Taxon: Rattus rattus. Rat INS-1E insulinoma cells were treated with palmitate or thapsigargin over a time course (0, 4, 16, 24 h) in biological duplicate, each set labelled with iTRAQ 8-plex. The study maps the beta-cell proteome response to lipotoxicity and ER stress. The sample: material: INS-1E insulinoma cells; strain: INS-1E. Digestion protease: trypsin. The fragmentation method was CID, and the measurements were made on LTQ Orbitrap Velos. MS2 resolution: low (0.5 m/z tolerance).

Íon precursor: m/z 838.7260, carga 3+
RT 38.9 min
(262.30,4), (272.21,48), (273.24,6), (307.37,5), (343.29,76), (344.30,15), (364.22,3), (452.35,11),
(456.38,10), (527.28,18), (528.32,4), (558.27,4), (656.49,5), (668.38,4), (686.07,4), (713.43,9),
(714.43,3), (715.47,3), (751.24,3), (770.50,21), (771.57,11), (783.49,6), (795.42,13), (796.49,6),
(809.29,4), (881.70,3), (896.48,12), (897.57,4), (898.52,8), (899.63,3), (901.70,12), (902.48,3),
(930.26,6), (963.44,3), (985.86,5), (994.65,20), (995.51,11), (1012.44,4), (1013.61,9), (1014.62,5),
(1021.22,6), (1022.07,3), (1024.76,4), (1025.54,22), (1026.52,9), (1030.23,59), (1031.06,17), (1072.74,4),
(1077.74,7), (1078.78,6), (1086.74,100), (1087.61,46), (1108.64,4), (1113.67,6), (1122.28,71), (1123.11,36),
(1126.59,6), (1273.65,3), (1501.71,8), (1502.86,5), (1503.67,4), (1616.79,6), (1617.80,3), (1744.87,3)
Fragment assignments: 272.21 y2; 343.29 y3; 456.38 y4; 527.28 y5; 656.49 y6; 713.43 y7; 770.50 y8; 898.52 y9; 1013.61 y10; 452.35 b1; 668.38 b3; 783.49 b4; 896.48 b5; 1025.54 b6; 1273.65 b8; 1501.71 b10; 1616.79 b11; 1744.87 b12; 901.70 b13++; 994.65 b15++; 1030.23 b16++; 1086.74 b17++; 1122.28 b18++; 528.32 y5 isotope; 714.43 y7 isotope; 771.57 y8 isotope; 897.57 b5 isotope; 899.63 y9 isotope; 1014.62 y10 isotope; 1026.52 b6 isotope; 1502.86 b10 isotope; 1617.80 b11 isotope
Proposed sequence: (itraq8)-M(ox)DTDLETM(ox)DLDQGGEALAPR (confident)
Elemental formula: C95[13C]7H168N27[15N]O41S2
Theoretical neutral mass: 2513.1568 Da
Error: -0.3 ppm
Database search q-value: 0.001
Neutral mass: 2513.156 Da
Stretches of unproven order: D2-T3, T7-M8, D9-L10, P19-R20